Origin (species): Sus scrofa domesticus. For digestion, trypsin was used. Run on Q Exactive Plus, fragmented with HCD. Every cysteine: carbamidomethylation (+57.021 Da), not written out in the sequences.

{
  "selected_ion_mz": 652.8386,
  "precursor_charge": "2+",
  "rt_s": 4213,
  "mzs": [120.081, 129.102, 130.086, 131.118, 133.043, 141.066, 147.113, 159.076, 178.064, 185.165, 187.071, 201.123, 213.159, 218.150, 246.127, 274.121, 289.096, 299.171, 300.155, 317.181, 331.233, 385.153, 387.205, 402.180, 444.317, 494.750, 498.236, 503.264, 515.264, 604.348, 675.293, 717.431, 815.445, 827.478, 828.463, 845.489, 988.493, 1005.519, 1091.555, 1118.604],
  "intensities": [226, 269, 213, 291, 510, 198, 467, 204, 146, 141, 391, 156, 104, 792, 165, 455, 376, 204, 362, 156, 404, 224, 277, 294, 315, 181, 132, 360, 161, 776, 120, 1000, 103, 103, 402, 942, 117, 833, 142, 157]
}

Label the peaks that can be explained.
ion	m/z
y1 +K	147.113
y2 +A	218.150
y3 +L	331.233
y4 +L	444.317
y5 +C	604.348
y6 +L	717.431
y7 +Q	845.489
y8 +C	1005.519
y8++	503.264
y9 +L	1118.604
b2 +AD	187.071
b3 +L	300.155
y1-H2O	129.102
y1-NH3	130.086
y2-NH3	201.123
y7-NH3	828.463
y8-NH3	988.493
y8-NH3++	494.750
a2	159.076
int(LC-CO)	246.127
int(LC)	274.121
int(CQ)	289.096
int(LCL)	387.205
int(LCQ)	402.180
int(LCQL)	515.264
imm(C(cam))	133.043

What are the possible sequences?
ADLCQLCLLAK
P(correct): 99%
Close rivals: none

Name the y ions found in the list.
y1, y2, y3, y4, y5, y6, y7, y8 and y9.

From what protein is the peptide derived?
COP9 signalosome complex subunit 3 (A0A8D0PFS7), residues 123 to 133; number of other genes with the same peptide: 13.

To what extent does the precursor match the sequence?
Using the theoretical m/z of 652.8387, one obtains an error of -0.1 ppm.

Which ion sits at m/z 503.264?
The annotation at m/z 503.264 is y8++, which stands for the last 8 residues (CQLCLLAK), charge 2+.